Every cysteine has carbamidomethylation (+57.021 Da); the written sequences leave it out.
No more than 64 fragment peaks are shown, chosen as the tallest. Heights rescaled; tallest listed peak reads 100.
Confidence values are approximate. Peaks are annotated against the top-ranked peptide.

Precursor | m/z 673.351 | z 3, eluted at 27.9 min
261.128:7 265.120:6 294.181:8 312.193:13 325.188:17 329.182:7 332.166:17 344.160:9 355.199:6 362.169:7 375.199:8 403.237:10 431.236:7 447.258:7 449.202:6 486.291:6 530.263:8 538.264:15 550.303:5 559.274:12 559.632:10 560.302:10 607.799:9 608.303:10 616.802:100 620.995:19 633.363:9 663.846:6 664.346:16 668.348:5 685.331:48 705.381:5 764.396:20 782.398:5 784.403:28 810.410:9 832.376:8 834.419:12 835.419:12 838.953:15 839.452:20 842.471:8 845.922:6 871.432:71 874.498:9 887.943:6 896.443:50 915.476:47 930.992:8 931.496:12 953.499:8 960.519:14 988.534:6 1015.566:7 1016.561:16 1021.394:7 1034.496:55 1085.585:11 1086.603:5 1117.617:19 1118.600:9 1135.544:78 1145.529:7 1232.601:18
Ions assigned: [(896.44, "y15++"), (764.40, "y6"), (960.52, "y8"), (633.36, "y5"), (810.41, "y13++"), (355.20, "y3-H2O"), (887.94, "b15++"), (845.92, "y14++"), (486.29, "y4")]
Best match: LITACQEKNPVMFLEPK [0.90]
PTMs: only the fixed ones; Share of listed intensity explained: 12%; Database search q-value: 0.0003; Observed mass: 2017.031 Da; Cleavage: one end was not made by the enzyme

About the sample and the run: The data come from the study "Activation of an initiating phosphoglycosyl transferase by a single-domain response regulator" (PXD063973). The sample was sourced from Myxococcus xanthus DK 1622. Sample conditions: strain: DK1622 background; material: cells. Proteins were proteolysed with trypsin. Spectra from Orbitrap Exploris 480, fragmentation method HCD.